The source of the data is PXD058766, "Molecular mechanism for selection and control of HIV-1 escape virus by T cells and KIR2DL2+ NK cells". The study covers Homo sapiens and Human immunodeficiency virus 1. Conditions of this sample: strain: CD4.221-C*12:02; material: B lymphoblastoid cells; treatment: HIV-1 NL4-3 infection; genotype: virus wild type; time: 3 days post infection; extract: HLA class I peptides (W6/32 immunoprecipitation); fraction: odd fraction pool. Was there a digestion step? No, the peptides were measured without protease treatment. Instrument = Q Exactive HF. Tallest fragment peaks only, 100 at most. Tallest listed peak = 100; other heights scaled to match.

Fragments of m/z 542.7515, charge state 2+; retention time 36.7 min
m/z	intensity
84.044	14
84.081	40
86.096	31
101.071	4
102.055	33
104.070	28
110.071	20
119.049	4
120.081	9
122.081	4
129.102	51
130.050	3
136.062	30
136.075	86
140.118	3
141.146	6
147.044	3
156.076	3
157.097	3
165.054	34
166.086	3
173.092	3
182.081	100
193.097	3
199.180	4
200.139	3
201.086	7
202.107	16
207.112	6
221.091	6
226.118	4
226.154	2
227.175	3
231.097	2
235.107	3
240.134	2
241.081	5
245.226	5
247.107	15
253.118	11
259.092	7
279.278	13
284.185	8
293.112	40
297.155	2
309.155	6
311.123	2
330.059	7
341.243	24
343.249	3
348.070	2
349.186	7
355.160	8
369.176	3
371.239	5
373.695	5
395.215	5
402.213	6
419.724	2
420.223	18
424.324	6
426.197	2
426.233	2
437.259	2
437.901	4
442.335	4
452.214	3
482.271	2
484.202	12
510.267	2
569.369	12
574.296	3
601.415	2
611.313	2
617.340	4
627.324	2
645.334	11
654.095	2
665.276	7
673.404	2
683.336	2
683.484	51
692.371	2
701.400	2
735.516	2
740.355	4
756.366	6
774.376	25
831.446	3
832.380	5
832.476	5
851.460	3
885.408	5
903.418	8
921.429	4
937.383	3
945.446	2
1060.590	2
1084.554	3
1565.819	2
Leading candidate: YGKAPGAEEY (0.99)
Mods: none
Elemental formula: C49H69N11O17
Calculated monoisotopic mass: 1083.4873 Da
Error: +1.1 ppm
Matched intensity: 46%
Backbone bonds with an ion: 8 of 9
Source protein: 2',3'-cyclic-nucleotide 3'-phosphodiesterase (CNP, P09543)
Residues the ladder does not order: P5-G6
Peak annotations: 182.081 y1; 136.075 immonium Y; 293.112 y2-H2O; 84.081 immonium K-NH3; 102.055 immonium E; 774.376 b8; 420.223 b4; 84.044 immonium E-H2O; 484.202 PGAEE internal; 645.334 b7; 903.418 b9; 355.160 PGAE internal; 349.186 b3; 665.276 y6; 402.213 b4-H2O; 756.366 b8-H2O; 221.091 b2; 885.408 b9-H2O; 617.340 a7; 226.118 APG internal; 921.429 y9; 193.097 a2; 452.214 b9 2+; 574.296 b6; 311.123 y2; 297.155 APGA internal; 627.324 b7-H2O